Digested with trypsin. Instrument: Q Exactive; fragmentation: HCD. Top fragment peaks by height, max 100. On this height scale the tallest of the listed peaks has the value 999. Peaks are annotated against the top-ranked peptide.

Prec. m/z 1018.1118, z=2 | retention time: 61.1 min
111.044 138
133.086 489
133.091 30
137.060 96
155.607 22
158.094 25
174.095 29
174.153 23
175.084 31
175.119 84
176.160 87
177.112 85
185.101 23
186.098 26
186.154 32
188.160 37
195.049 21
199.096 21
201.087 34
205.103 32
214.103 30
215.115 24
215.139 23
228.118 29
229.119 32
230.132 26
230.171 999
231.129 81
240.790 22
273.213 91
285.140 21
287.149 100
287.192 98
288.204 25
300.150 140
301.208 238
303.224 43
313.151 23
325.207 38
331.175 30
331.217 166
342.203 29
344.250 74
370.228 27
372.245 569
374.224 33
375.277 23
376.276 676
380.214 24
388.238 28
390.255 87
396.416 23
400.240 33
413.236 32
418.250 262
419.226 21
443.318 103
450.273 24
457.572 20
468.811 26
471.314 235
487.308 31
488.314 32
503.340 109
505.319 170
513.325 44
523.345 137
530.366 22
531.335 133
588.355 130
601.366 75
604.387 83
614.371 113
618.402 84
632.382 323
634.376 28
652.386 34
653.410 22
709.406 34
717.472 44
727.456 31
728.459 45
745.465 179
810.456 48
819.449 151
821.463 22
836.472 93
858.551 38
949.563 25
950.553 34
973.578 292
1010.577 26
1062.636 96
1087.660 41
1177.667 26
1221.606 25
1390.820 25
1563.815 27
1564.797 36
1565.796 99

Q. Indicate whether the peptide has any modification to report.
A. Yes, as follows: a TMT 6/10/11-plex tag on the N-terminus, dioxidation on W10 and a TMT 6/10/11-plex tag on K13.

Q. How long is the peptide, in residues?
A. Peptide length = 13 residues.

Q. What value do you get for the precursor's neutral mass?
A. It is 2034.209 Da, since (m/z − 1.00728) × 2 gives that value.

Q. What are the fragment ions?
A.
376.28 y1 +K[+229.1629]
505.32 y2 +E
618.40 y3 +L
836.47 y4 +W[+31.9898]
949.56 y5 +I
1062.64 y6 +L
1177.67 y7 +D
331.22 b1 +[+229.1629]-T
418.25 b2 +S
531.34 b3 +L
632.38 b4 +T
745.47 b5 +L
858.55 b6 +L
973.58 b7 +D
487.31 y2-H2O
819.45 y4-NH3
400.24 b2-H2O
513.33 b3-H2O
614.37 b4-H2O
727.46 b5-H2O
303.22 a1
390.26 a2
503.34 a3
604.39 a4
717.47 a5
342.20 internal-LLD
230.17 whole tag

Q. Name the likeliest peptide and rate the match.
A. [+229.1629]-TSLTLLDLIW[+31.9898]LEK[+229.1629] (good, 90%)